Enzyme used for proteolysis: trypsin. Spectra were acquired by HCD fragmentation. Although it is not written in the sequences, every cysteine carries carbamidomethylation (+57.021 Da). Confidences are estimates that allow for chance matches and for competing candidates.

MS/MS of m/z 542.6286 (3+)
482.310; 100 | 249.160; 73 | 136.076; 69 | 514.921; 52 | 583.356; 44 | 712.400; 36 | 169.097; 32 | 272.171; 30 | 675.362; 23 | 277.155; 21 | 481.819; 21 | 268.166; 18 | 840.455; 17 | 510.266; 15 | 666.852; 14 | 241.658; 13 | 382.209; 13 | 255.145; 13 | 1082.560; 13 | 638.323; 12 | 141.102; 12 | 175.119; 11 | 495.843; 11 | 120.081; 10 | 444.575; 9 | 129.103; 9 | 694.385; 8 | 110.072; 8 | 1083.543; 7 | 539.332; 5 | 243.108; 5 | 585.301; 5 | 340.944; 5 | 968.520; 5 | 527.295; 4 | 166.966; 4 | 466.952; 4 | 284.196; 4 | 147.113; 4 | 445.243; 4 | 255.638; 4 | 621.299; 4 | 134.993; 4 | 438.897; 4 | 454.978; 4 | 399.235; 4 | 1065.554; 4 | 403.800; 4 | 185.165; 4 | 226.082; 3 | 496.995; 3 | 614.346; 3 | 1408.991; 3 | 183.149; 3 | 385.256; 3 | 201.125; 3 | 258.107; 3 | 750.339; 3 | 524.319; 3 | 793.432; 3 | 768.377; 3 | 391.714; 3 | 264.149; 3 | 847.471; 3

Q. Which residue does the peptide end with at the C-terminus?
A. Arginine, R.

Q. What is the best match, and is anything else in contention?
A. LYPAVNQQETPLPR
Confidence: 0.99

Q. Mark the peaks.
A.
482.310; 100 y_4 | 249.160; 73 a_2 | 136.076; 69 imm. Y | 514.921; 52 none | 583.356; 44 y_5 | 712.400; 36 y_6 | 169.097; 32 int. PA | 272.171; 30 y_2 | 675.362; 23 y_12 2+ | 277.155; 21 b_2 | 481.819; 21 none | 268.166; 18 int. PAV | 840.455; 17 y_7 | 510.266; 15 int. PAVNQ | 666.852; 14 y_12-NH3 2+ | 241.658; 13 y_4 2+ | 382.209; 13 int. PAVN | 255.145; 13 y_2-NH3 | 1082.560; 13 y_9 | 638.323; 12 int. PAVNQQ | 141.102; 12 int. PA-CO | 175.119; 11 y_1 | 495.843; 11 none | 120.081; 10 none | 444.575; 9 none | 129.103; 9 none | 694.385; 8 y_6-H2O | 110.072; 8 none | 1083.543; 7 none | 539.332; 5 none | 243.108; 5 int. NQ | 585.301; 5 none | 340.944; 5 none | 968.520; 5 y_8 | 527.295; 4 none | 166.966; 4 none | 466.952; 4 none | 284.196; 4 none | 147.113; 4 none | 445.243; 4 b_4 | 255.638; 4 none | 621.299; 4 none | 134.993; 4 none | 438.897; 4 none | 454.978; 4 none | 399.235; 4 none | 1065.554; 4 none | 403.800; 4 none | 185.165; 4 none | 226.082; 3 none | 496.995; 3 none | 614.346; 3 none | 1408.991; 3 none | 183.149; 3 none | 385.256; 3 y_3 | 201.125; 3 none | 258.107; 3 int. QE | 750.339; 3 none | 524.319; 3 none | 793.432; 3 none | 768.377; 3 none | 391.714; 3 none | 264.149; 3 none | 847.471; 3 none